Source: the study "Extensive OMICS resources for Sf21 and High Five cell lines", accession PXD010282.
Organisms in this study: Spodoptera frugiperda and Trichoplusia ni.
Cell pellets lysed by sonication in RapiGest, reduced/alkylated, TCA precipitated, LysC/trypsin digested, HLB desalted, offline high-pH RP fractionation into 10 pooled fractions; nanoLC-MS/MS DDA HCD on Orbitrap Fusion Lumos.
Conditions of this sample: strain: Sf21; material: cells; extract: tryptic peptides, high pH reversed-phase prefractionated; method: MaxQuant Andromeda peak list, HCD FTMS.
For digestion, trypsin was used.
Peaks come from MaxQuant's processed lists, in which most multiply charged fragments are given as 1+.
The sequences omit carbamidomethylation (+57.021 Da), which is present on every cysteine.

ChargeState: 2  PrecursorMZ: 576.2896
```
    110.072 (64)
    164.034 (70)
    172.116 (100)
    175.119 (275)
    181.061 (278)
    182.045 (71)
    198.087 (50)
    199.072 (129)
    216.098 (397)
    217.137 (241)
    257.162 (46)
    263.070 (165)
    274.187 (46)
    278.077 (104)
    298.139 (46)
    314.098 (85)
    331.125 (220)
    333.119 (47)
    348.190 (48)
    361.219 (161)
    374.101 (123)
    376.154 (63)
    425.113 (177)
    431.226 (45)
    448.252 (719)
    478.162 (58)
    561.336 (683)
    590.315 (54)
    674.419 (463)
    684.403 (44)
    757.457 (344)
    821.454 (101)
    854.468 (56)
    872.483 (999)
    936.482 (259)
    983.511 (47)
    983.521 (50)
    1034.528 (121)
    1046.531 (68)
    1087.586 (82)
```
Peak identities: 175.12 y1, 198.09 b2-H2O, 199.07 b2-NH3, 216.10 b2, 257.16 y2-NH3, 263.07 internal-DM[+15.9949], 274.19 y2, 314.10 b3-NH3, 331.13 b3, 361.22 y3, 376.15 internal-DM[+15.9949]L, 431.23 y4-NH3, 448.25 y4, 478.16 b4, 561.34 y5, 674.42 y6, 757.46 y7-CH4SO, 821.45 y7, 872.48 y8-CH4SO, 936.48 y8, 1046.53 y9-H2O
Candidate: SQDM[+15.9949]LLSSVR (confidence 99%)
PTMs: oxidation on M4; Formula: C46H82N14O18S; Share of listed intensity explained: 75%; Bond coverage: 8 of 9; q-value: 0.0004; Order not fixed by the main ion series: S1-Q2